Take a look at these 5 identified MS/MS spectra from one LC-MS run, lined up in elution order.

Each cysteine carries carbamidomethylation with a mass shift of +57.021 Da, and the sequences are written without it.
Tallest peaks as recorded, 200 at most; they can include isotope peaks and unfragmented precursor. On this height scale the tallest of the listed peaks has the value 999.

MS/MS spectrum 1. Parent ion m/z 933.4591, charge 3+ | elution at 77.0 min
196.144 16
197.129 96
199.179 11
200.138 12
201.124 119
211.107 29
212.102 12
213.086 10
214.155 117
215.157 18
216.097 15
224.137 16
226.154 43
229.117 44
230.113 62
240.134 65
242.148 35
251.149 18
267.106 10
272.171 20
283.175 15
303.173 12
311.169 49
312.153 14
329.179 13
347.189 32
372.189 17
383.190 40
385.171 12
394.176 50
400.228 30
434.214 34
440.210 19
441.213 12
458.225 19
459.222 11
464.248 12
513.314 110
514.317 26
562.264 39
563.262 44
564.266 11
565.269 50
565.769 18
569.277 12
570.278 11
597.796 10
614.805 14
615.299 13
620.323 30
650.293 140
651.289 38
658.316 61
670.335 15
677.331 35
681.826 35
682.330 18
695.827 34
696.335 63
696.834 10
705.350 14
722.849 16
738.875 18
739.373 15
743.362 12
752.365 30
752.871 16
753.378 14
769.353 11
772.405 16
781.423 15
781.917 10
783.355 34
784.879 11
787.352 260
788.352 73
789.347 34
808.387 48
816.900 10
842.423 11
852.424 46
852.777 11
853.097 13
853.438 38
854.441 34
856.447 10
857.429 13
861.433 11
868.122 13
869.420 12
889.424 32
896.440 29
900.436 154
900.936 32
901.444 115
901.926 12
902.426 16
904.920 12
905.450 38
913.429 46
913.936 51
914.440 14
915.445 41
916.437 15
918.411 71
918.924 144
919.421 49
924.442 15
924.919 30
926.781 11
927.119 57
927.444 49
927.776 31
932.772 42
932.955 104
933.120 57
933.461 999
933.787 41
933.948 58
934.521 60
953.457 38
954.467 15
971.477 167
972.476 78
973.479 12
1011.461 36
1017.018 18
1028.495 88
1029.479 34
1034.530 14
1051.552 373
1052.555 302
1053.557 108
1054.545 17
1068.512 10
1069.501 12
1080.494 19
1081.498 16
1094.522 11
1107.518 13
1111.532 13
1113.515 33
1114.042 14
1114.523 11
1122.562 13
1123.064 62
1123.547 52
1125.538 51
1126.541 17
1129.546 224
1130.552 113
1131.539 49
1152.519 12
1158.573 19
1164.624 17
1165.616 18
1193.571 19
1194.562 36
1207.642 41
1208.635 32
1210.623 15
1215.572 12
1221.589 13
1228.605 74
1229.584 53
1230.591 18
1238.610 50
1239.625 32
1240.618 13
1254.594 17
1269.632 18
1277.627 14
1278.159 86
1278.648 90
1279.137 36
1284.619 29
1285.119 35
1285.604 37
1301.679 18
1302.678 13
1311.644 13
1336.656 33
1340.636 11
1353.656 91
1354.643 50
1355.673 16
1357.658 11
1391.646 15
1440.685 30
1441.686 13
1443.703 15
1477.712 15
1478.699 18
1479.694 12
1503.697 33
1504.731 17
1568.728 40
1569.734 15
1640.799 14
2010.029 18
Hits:
- EVTQIERDPGLDSQVTQLHSEMQR via the M+2 peak: 0.99
PTMs: none | Theoretical neutral mass: 2795.3508 Da | Backbone bonds with an ion: 19 of 23 | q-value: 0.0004 | Species: Mus musculus | Precursor neutral mass: 2797.355 Da (M+2 peak)
Peak identities:
y6: 787.352
y9: 1129.546
b8: 971.477
y7: 900.436
y5: 650.293
a2: 201.124
internal QI-CO: 214.155
y7 isotope: 901.444
y9 isotope: 1130.552
b12: 1353.656
y8: 1028.495
b8 isotope: 972.476
y10: 1228.605
y6 isotope: 788.352
internal TQ: 230.113
parent-NH3 3+: 927.119
b10: 1125.538
y16 2+ isotope: 913.936
y9 2+: 565.269
y6 2+: 394.176
b22-H2O 2+: 1238.610
internal VTQ-H2O: 311.169
y16 2+: 913.429
b2: 229.117
y4: 563.262
internal DPGL: 383.190
b14: 1568.728
b8-H2O: 953.457
y8-NH3: 1011.461
internal QI: 242.148
b12 2+: 677.331
y22 2+ isotope: 1285.119
y3: 434.214
b12-NH3: 1336.656
y19 2+: 1113.515
b13: 1440.685
y22 2+: 1284.619
b2-H2O: 211.107
b4-H2O: 440.210
b4: 458.225
b18: 2010.029
internal QI-CO isotope: 215.157
internal LH: 251.149
y9 2+ isotope: 565.769
b10 isotope: 1126.541
b14 isotope: 1569.734
y12: 1443.703
internal SQ: 216.097
y10-H2O: 1210.623
b8-H2O isotope: 954.467
y16 2+ 2nd isotope: 914.440
y10 2+: 614.805
b3-H2O: 312.153
b11-NH3: 1221.589
b13 isotope: 1441.686
internal VTQ: 329.179
y9-H2O: 1111.532
b10-H2O: 1107.518
b23 2+: 1311.644
b8 2nd isotope: 973.479
y6-H2O 2+: 385.171
b4-H2O isotope: 441.213
internal TQ-H2O: 212.102
y2: 303.173
y16-NH3 2+: 904.920
parent-H2O 3+: 926.781
y4 isotope: 564.266
b14 2+: 784.879
internal DP: 213.086
b9: 1068.512
b7: 856.447

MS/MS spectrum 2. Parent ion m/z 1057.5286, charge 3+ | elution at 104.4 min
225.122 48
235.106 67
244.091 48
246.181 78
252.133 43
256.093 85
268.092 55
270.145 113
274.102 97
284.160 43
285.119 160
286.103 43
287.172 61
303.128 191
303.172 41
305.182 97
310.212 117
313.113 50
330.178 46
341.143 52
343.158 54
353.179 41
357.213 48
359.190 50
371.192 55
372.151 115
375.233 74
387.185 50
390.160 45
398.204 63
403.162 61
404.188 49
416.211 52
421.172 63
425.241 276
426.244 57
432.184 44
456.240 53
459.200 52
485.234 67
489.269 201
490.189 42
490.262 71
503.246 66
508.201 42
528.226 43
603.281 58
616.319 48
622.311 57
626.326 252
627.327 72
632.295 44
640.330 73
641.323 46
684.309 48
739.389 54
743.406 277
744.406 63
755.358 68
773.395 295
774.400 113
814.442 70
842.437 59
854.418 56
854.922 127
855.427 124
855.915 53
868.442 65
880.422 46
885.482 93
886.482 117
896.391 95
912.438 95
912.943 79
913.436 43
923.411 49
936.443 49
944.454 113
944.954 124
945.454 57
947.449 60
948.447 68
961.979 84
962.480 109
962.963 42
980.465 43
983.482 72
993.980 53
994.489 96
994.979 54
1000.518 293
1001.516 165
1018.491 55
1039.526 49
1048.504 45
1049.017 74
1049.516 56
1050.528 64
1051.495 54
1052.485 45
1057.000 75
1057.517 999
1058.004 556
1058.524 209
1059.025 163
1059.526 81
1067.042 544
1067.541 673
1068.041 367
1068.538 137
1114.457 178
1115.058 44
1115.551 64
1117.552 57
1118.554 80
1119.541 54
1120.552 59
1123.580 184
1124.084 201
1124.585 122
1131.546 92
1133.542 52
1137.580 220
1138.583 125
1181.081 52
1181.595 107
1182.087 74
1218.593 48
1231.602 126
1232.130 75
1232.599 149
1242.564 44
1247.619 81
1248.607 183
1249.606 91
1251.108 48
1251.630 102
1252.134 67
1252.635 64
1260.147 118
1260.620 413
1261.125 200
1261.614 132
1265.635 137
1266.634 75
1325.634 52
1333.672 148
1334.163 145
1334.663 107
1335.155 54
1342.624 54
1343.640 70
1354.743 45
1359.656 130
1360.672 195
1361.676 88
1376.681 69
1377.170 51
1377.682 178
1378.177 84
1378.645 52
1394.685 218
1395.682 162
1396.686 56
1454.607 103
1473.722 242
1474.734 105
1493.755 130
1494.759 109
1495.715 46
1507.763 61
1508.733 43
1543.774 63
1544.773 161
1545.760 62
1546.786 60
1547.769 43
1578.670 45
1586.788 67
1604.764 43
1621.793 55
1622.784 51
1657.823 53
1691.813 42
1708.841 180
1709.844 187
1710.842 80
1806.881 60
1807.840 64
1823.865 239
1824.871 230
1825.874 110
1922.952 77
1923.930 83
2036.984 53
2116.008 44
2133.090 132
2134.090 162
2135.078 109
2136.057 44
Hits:
- LSSQSFGTDLPLVDSQVEQHNIFHNEVK via the M+2 peak: 0.99
PTMs: none | Theoretical neutral mass: 3167.5524 Da | Backbone bonds with an ion: 22 of 27 | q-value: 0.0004 | Species: Mus musculus | Precursor neutral mass: 3169.564 Da (M+2 peak)
Peak identities:
y18 2+ isotope: 1067.541
y18 2+: 1067.042
y18 2+ 2nd isotope: 1068.041
y6: 773.395
y8: 1000.518
internal PLVD: 425.241
y5: 626.326
y15: 1823.865
y15 isotope: 1824.871
y9: 1137.580
y11: 1394.685
y19 2+ isotope: 1124.084
y4: 489.269
internal SSQ: 303.128
y14 isotope: 1709.844
y19 2+: 1123.580
y10-NH3: 1248.607
y14: 1708.841
y11-H2O isotope: 1377.682
y8 isotope: 1001.516
y11 isotope: 1395.682
y18 isotope: 2134.090
internal SSQ-H2O: 285.119
y23 2+: 1333.672
y23 2+ isotope: 1334.163
y18 2+ 3rd isotope: 1068.538
y10: 1265.635
y18: 2133.090
y12: 1493.755
y14 2+: 854.922
y21 2+: 1231.602
y9 isotope: 1138.583
y14 2+ isotope: 855.427
y19 2+ 2nd isotope: 1124.585
y22 2+: 1260.147
y7: 886.482
internal PLV: 310.212
b3-H2O: 270.145
y6 isotope: 774.400
y15 2nd isotope: 1825.874
y18 2nd isotope: 2135.078
y12 isotope: 1494.759
y16 2+ isotope: 962.480
y23 2+ 2nd isotope: 1334.663
y22-NH3 2+: 1251.630
internal GTD: 274.102
y15 2+: 912.438
y10-NH3 isotope: 1249.606
internal GTD-H2O: 256.093
y16 2+: 961.979
y10-H2O: 1247.619
y14 2nd isotope: 1710.842
y15 2+ isotope: 912.943
y2: 246.181
y16: 1922.952
y10 isotope: 1266.634
internal PLVDSQ: 640.330
y8-NH3: 983.482
y5 isotope: 627.327
y11-H2O: 1376.681
y22-NH3 2+ isotope: 1252.134
internal SF: 235.106
b5-H2O: 485.234
b5: 503.246
y19-NH3 2+ isotope: 1115.551
y22-NH3 2+ 2nd isotope: 1252.635
internal FGTD: 421.172
b4-H2O: 398.204
y9-NH3: 1120.552
internal PLVD isotope: 426.244
y11 2nd isotope: 1396.686
y13: 1621.793
b10-H2O: 1018.491
y23 2+ 3rd isotope: 1335.155
b16-H2O: 1657.823
b4: 416.211
b11: 1133.542
y20 2+: 1181.081
y13 isotope: 1622.784
internal GTDL: 387.185
b9: 923.411
internal NE: 244.091
y3-H2O: 357.213
y22-H2O 2+: 1251.108
internal SSQS: 390.160
b6-H2O: 632.295
y19-NH3 2+: 1115.058
b15: 1547.769
y15 2+ 2nd isotope: 913.436
y13-NH3: 1604.764
y14-NH3: 1691.813

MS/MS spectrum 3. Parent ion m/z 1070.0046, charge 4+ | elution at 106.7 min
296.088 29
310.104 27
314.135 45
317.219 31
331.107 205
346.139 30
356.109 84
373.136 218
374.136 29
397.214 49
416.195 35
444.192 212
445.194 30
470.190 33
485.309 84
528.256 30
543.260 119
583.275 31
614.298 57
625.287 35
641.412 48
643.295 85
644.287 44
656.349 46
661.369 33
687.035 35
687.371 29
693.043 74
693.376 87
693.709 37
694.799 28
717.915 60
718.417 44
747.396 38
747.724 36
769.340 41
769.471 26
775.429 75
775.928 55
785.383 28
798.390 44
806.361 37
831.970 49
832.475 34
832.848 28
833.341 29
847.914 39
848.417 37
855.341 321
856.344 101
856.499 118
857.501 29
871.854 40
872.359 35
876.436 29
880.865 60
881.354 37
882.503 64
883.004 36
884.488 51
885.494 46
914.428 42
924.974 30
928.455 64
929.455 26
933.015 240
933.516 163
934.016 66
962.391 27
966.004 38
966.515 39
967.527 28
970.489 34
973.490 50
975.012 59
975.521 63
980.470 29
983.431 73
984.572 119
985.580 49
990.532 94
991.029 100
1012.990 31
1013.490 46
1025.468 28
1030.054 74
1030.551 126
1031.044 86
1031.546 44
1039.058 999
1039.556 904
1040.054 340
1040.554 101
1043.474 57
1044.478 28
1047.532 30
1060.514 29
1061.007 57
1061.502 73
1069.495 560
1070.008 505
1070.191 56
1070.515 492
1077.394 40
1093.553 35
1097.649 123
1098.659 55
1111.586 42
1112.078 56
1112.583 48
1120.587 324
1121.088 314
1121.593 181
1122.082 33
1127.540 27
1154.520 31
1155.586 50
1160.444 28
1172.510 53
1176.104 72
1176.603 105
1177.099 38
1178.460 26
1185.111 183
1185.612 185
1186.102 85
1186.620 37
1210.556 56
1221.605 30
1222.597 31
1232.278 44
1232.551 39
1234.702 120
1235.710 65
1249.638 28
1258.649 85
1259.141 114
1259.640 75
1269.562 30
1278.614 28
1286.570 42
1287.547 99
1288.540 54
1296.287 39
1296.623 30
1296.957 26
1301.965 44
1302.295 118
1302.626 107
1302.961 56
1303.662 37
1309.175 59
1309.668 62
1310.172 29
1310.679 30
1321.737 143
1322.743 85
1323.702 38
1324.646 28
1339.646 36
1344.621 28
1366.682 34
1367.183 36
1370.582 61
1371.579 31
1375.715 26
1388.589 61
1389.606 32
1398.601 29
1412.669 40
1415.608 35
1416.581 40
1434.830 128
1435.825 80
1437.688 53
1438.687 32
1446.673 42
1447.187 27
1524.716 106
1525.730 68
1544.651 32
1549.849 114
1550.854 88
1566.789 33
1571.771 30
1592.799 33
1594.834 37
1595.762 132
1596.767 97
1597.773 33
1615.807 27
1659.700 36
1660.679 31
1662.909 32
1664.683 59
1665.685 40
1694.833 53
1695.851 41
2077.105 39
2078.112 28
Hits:
- DQEPIGEMKEEEEDTFEYPDTTIDLSHLQSQRPLQK via the M+1 peak: 0.99
PTMs: none | Theoretical neutral mass: 4274.9801 Da | Backbone bonds with an ion: 26 of 35 | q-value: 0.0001 | Species: Mus musculus | Precursor neutral mass: 4275.989 Da (M+1 peak)
Peak identities:
y18 2+: 1039.058
y18 2+ isotope: 1039.556
y18 2+ 2nd isotope: 1040.054
y19 2+: 1120.587
y19 2+ isotope: 1121.088
y16 2+: 933.015
b3: 373.136
y20 2+ isotope: 1185.612
y20 2+: 1185.111
y19 2+ 2nd isotope: 1121.593
y16 2+ isotope: 933.516
y11: 1321.737
y12: 1434.830
y18-NH3 2+: 1030.551
y9: 1097.649
y10: 1234.702
y8: 984.572
y33 3+ isotope: 1302.295
y7: 856.499
y21 2+ isotope: 1259.141
y13: 1549.849
y33 3+ 2nd isotope: 1302.626
y20-H2O 2+ isotope: 1176.603
y18 2+ 3rd isotope: 1040.554
y17 2+ isotope: 991.029
y17 2+: 990.532
y13 isotope: 1550.854
y18 3+ isotope: 693.376
y18-NH3 2+ isotope: 1031.044
internal PDTTID: 643.295
y11 isotope: 1322.743
y21 2+: 1258.649
b3-NH3: 356.109
y4: 485.309
y12 isotope: 1435.825
y21 2+ 2nd isotope: 1259.640
y13 2+: 775.429
y18-H2O 2+: 1030.054
y18 3+: 693.043
y20-H2O 2+: 1176.104
y16 2+ 2nd isotope: 934.016
y10 isotope: 1235.710
y15 2+: 882.503
y22 2+ isotope: 1309.668
y12 2+: 717.915
b15 2+: 880.865
y22 2+: 1309.175
y19-H2O 2+ isotope: 1112.078
y33 3+ 3rd isotope: 1302.961
y13 2+ isotope: 775.928
y9 isotope: 1098.659
y8 isotope: 985.580
y14 2+: 831.970
y5: 641.412
y19-H2O 2+ 2nd isotope: 1112.583
internal PIGEMK: 656.349
internal PDT: 314.135
y33 3+: 1301.965
y18-NH3 2+ 2nd isotope: 1031.546
y12 2+ isotope: 718.417
y19-H2O 2+: 1111.586
b11: 1286.570
b7: 769.340
b15-H2O 2+: 871.854
y18: 2077.105
y19 3+: 747.396
y20-H2O 2+ 2nd isotope: 1177.099
y18 3+ 2nd isotope: 693.709
y15 2+ isotope: 883.004
y19 3+ isotope: 747.724
y23 2+ isotope: 1367.183
b12: 1415.608
b15-H2O 2+ isotope: 872.359
y14 2+ isotope: 832.475
y23 2+: 1366.682
y11 2+: 661.369
b4: 470.190
b13: 1544.651
b5: 583.275
y22 2+ 3rd isotope: 1310.679
y22 2+ 2nd isotope: 1310.172
y7 isotope: 857.501
b3 isotope: 374.136
y18 isotope: 2078.112
y21-H2O 2+: 1249.638
y6: 769.471

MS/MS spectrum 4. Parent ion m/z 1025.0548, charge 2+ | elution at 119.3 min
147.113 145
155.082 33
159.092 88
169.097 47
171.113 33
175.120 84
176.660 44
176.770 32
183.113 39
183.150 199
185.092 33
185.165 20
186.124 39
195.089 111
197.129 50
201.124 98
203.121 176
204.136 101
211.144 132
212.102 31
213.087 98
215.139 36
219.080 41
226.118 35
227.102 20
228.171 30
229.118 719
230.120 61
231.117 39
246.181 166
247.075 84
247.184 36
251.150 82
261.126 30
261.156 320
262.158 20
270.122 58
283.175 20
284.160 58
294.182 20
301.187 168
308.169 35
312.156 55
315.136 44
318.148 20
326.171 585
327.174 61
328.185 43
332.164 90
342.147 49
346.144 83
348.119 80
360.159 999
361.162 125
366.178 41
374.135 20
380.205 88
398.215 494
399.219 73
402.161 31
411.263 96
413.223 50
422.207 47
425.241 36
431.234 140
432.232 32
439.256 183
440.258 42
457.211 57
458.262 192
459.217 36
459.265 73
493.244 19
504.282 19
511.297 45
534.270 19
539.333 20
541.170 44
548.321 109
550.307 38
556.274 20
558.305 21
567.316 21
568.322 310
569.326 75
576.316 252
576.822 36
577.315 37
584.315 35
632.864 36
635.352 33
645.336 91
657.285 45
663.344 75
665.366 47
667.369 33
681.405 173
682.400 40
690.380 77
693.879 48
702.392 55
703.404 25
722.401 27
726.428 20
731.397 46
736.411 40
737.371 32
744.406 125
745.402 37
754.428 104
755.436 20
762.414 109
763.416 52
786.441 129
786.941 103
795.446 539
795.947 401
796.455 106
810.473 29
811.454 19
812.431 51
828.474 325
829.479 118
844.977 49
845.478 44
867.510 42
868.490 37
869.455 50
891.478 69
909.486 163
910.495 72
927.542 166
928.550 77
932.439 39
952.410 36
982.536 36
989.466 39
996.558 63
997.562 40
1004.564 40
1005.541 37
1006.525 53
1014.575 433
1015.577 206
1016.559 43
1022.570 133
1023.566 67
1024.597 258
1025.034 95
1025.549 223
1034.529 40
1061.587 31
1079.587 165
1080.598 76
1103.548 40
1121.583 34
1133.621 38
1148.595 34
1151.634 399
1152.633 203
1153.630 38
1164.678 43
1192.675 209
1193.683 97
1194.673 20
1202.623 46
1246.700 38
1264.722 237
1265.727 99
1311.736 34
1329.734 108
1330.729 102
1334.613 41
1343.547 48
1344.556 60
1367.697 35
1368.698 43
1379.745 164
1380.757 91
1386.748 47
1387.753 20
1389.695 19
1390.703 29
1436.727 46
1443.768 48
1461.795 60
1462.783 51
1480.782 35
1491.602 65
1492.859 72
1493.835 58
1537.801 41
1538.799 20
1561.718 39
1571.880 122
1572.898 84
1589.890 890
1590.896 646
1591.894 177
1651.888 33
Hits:
- IDMVPIDLHSVFLGIHGGK via the M+1 peak: 0.99
PTMs: none | Theoretical neutral mass: 2047.0925 Da | Backbone bonds with an ion: 16 of 18 | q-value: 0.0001 | Species: Mus musculus | Precursor neutral mass: 2048.095 Da (M+1 peak)
Peak identities:
b3: 360.159
y15: 1589.890
b2: 229.118
y15 isotope: 1590.896
internal PID: 326.171
y15 2+: 795.446
y4: 398.215
y10: 1014.575
y15 2+ isotope: 795.947
y11: 1151.634
y8: 828.474
y3: 261.156
y6: 568.322
y11 2+: 576.316
y12: 1264.722
y10 isotope: 1015.577
y11 isotope: 1152.633
internal PI-CO: 183.150
internal PIDL: 439.256
y15 2nd isotope: 1591.894
internal MV-CO: 203.121
y7: 681.405
y9: 927.542
y13: 1379.745
y1: 147.113
internal PI: 211.144
y15-H2O 2+: 786.441
b3 isotope: 361.162
y15-H2O: 1571.880
y8 isotope: 829.479
internal HG: 195.089
y15 2+ 2nd isotope: 796.455
y15-H2O 2+ isotope: 786.941
y2: 204.136
y12 isotope: 1265.727
a2: 201.124
y13 isotope: 1380.757
a3: 332.164
y4-H2O: 380.205
internal DM: 247.075
internal DMV: 346.144
internal LH: 251.150
y9 isotope: 928.550
y13 2+: 690.380
y6 isotope: 569.326
internal PIDLHS: 663.344
y4 isotope: 399.219
y10-H2O: 996.558
internal PID isotope: 327.174
b2 isotope: 230.120
internal VP: 197.129
y16 2+: 844.977
b3-H2O: 342.147
b11-H2O: 1202.623
y5: 511.297
y16 2+ isotope: 845.478
b12 isotope: 1368.698
internal PIDL isotope: 440.258
internal DM-CO: 219.080
b14: 1537.801
internal DLH: 366.178
y10-H2O isotope: 997.562
b9: 1034.529
b10-H2O: 1103.548
y2-H2O: 186.124
internal MV: 231.117
y11 2nd isotope: 1153.630
y12-H2O: 1246.700
y11-H2O: 1133.621
y11 2+ isotope: 576.822
y12 2+: 632.864
internal VPID: 425.241
b13: 1480.782
b12: 1367.697
internal GIH: 308.169
internal LG: 171.113
y11-H2O 2+: 567.316
b14 isotope: 1538.799
y3 isotope: 262.158
y8-NH3: 811.454

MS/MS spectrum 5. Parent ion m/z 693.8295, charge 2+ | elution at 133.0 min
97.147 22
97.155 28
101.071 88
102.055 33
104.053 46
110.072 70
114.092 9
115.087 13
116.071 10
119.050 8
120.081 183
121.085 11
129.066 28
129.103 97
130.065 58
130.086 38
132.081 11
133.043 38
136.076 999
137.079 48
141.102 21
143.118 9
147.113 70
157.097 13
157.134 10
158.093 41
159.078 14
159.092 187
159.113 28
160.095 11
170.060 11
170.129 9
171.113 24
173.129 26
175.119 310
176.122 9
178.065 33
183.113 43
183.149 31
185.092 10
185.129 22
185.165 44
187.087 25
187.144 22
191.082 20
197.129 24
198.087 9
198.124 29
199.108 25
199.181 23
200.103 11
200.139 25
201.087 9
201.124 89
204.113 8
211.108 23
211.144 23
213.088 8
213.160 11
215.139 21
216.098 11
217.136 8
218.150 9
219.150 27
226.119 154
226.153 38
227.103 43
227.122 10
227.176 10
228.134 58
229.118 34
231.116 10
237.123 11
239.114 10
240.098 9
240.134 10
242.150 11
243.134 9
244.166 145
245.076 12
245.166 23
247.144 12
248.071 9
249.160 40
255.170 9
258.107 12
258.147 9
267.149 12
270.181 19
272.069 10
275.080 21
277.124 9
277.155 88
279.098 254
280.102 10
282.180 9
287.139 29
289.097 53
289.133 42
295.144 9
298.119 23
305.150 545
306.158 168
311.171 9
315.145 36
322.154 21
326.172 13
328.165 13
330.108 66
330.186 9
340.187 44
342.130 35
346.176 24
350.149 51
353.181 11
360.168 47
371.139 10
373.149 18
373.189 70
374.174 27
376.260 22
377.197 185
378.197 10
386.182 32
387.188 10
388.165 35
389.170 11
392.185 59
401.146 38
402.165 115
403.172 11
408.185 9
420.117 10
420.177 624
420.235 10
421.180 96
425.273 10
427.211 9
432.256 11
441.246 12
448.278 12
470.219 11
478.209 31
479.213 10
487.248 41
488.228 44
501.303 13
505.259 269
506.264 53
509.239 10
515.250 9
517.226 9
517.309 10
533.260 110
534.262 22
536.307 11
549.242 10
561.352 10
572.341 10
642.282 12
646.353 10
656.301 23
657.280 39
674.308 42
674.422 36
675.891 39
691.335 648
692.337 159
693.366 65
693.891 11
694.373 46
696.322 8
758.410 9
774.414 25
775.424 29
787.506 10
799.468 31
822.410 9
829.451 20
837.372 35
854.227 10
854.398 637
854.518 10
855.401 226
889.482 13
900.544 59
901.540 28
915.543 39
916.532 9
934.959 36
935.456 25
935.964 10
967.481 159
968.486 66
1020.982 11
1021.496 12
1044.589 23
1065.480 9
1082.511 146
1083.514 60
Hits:
- [Formyl]-LYDLYWQAMR: 0.85
PTMs: formylation on the N-terminus | Theoretical neutral mass: 1385.6438 Da | Backbone bonds with an ion: 8 of 9 | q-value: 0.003 | Species: Mus musculus | Precursor neutral mass: 1385.644 Da
Peak identities:
immonium Y: 136.076
y5: 691.335
y6: 854.398
b3: 420.177
b2: 305.150
y1: 175.119
y4: 505.259
internal YD: 279.098
y6 isotope: 855.401
immonium W: 159.092
y3: 377.197
y2: 306.158
y7: 967.481
y5 isotope: 692.337
y8: 1082.511
b3-H2O: 402.165
b4: 533.260
b3 isotope: 421.180
internal DL-CO: 201.124
immonium Q: 101.071
a2: 277.155
y7 isotope: 968.486
y8 isotope: 1083.514
a3: 392.185
y4 isotope: 506.264
internal YW: 350.149
immonium Y isotope: 137.079
y3-NH3: 360.168
immonium M: 104.053
y4-NH3: 488.228
y5-NH3: 674.308
y2-NH3: 289.133
y4-H2O: 487.248
y1-NH3: 158.093
internal WQ: 315.145
y6-NH3: 837.372
internal DL: 229.118
internal WQA: 386.182
internal YWQ: 478.209
b2-H2O: 287.139
b4 isotope: 534.262
internal YW-CO: 322.154
internal QA: 200.103
b3-H2O isotope: 403.172
immonium W isotope: 160.095
y3 isotope: 378.197
internal WQA isotope: 387.188
internal YD isotope: 280.102
internal YWQ isotope: 479.213
y8-NH3: 1065.480
a1: 114.092
b4-H2O: 515.250
internal WQAM: 517.226
y1 isotope: 176.122
b5: 696.322

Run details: Organism(s): Mus musculus. Sample conditions: genotype: wild type. For digestion, trypsin was used. Which fragmentation method? HCD.